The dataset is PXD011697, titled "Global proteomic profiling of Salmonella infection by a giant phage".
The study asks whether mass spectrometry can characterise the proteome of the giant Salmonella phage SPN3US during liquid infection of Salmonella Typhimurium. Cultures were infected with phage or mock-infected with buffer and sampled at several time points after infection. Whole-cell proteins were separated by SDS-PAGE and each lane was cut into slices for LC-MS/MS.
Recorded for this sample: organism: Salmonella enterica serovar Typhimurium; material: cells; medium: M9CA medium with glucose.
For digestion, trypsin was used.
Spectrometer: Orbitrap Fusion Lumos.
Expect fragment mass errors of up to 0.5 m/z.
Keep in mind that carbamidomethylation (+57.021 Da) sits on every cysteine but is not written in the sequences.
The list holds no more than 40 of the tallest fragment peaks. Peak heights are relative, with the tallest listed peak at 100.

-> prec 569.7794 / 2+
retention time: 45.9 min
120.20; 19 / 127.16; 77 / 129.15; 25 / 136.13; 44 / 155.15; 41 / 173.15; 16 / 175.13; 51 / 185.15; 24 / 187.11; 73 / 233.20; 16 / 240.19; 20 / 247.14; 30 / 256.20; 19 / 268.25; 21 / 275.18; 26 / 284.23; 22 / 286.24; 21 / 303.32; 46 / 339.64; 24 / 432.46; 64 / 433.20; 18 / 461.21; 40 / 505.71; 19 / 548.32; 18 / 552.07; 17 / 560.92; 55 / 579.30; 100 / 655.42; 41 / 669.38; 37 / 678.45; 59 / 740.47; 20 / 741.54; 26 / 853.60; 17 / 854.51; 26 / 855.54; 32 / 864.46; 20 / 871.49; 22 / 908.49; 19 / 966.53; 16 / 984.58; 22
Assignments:
120.20: F immonium
136.13: Y immonium
175.13: y1
247.14: a2
275.18: b2
286.24: y2-NH3
303.32: y2
433.20: a4 or y7(2+)
461.21: b4
560.92: p-H2O(2+)
579.30: y4
678.45: y5
864.46: y7
Ranked matches:
- (pyro)-QYGEVFEKR - high, 99%
Chemical formula: C52H75N13O16
Intensity explained: 41%
Backbone bonds with an ion: 5 of 8
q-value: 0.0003
Measured neutral mass: 1137.544 Da
Order not shown by the fragments: Q1-Y2, G3-E4, F6-E7